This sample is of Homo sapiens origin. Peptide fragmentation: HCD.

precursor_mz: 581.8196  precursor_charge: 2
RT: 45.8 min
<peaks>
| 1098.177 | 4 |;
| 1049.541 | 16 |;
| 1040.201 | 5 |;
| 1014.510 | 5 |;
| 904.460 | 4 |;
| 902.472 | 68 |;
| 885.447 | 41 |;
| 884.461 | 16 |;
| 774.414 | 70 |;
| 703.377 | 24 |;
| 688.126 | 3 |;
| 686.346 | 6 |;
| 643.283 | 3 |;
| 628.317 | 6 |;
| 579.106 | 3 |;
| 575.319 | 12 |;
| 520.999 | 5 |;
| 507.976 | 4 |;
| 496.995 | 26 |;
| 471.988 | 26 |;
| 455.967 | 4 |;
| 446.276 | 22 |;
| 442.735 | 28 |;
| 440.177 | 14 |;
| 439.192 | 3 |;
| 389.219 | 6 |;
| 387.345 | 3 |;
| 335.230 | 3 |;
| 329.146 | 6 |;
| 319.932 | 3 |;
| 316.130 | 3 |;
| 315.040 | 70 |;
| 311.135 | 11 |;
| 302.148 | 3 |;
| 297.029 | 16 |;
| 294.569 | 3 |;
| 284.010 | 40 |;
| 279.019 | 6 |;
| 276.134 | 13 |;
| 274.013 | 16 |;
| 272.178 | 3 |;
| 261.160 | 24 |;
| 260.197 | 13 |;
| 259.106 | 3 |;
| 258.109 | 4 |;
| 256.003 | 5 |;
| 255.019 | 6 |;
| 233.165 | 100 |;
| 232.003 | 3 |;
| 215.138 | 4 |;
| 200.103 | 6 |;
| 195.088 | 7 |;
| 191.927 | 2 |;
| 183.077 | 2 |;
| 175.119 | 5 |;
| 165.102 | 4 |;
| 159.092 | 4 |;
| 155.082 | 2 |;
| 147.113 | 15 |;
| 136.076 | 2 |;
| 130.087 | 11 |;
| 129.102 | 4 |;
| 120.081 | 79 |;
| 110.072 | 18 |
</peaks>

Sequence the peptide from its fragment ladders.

Precursor at m/z 581.8196 and 2+, hence neutral mass 1161.625 Da.

The y-ion series, read from the C-terminus, with a start of 19.018 (water plus a proton):
y1 147.113: +128.095 = K
y2 260.197: +113.084 = L/I
y3 446.276: +186.079 = W
y4 575.319: +129.043 = E
y5 703.377: +128.058 = Q
y6 774.414: +71.037 = A
y7 902.472: +128.058 = Q
y8 1049.541: +147.069 = F
From the last y ion up to MH+: 113.09 = L/I

b series from the N-terminal end, starting value H+ (1.007):
b2 261.160: +260.153 = possibly F + L/I (order not shown)
b3 389.219: +128.059 = Q

Peptide matched to the spectrum: LFQAQEWLK, computed mass 1161.618 Da. Note that the steps do not separate L from I.

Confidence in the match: very strong, 99%
What each peak is:
  147.113 y1 +K
  260.197 y2 +L
  446.276 y3 +W
  575.319 y4 +E
  703.377 y5 +Q
  774.414 y6 +A
  902.472 y7 +Q
  1049.541 y8 +F
  261.160 b2 +LF
  389.219 b3 +Q
  129.102 y1-18
  130.087 y1-17
  686.346 y5-17
  884.461 y7-18
  885.447 y7-17
  442.735 y7-18^2
  233.165 a2
  200.103 QA internal
  258.109 QE internal
  276.134 FQ internal
  311.135 AQE-18 internal
  316.130 EW internal
  329.146 AQE internal
  120.081 imm F
  159.092 imm W